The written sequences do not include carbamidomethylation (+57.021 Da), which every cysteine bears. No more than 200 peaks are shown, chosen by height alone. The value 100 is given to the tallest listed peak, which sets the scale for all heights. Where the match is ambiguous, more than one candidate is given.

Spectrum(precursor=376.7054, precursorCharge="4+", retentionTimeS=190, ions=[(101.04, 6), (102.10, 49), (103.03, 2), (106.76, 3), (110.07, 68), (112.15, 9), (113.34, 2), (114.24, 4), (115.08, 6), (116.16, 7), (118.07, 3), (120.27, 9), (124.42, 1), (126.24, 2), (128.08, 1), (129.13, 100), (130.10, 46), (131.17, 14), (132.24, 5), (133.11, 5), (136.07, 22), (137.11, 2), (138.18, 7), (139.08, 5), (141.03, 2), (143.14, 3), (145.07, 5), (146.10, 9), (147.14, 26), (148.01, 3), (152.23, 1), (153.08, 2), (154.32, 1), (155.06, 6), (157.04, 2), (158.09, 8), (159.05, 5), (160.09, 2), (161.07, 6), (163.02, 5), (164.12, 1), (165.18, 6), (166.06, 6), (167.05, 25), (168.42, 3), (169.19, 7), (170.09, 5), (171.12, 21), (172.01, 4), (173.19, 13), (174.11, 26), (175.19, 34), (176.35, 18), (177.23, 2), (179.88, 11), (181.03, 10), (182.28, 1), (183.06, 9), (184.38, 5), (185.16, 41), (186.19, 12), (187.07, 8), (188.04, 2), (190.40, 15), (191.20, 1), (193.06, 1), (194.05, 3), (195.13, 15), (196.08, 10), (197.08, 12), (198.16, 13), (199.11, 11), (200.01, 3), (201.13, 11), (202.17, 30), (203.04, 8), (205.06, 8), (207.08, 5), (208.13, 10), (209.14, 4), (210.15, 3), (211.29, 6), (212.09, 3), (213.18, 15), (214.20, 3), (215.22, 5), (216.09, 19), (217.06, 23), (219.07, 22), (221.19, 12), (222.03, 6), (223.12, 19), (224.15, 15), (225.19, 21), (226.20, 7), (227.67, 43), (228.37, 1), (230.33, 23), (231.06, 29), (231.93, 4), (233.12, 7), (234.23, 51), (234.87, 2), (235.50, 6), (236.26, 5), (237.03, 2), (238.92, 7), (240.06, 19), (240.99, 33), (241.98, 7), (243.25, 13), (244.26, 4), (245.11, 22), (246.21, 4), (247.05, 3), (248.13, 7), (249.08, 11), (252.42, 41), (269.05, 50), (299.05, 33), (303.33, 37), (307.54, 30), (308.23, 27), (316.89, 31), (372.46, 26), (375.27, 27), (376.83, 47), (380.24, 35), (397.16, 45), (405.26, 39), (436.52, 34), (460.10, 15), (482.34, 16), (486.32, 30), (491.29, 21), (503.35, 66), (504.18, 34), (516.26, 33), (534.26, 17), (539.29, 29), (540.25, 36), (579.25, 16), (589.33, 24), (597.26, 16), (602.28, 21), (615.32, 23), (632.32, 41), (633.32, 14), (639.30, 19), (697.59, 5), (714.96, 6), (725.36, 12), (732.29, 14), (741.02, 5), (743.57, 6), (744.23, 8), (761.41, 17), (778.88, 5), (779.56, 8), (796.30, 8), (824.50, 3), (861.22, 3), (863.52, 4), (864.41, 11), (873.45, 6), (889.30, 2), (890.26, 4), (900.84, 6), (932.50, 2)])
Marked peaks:
- y(1), 147.14
- y(3), 303.33
- y(5), 503.35
- y(5)^2, 252.42
- y(6), 632.32
- y(6)^2, 316.89
- b(3)^2, 136.07
- b(4)^2, 179.88
- b(5)^2, 230.33
- y(1)-H2O, 129.13
- y(6)-NH3, 615.32
- a(3), 243.25
- y(6) iso1, 633.32
Top candidate: KAASTDLGAGETVVGK (secure, 99%)
Modifications: none; Elemental formula: C63H110N18O24; Monoisotopic mass: 1502.7940 Da; Precursor mass error: -1.0 ppm; Backbone bonds with an ion: 7 of 15; Residues whose order the peaks leave open: K1-A3, D6-G10, T12-V13, V14-G15

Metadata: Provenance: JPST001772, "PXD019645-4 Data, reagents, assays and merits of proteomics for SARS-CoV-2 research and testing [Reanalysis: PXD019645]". Protein cleavage by trypsin. The measurements were made on Orbitrap Fusion Lumos. Low-resolution MS/MS; allow 0.5 m/z on fragment masses.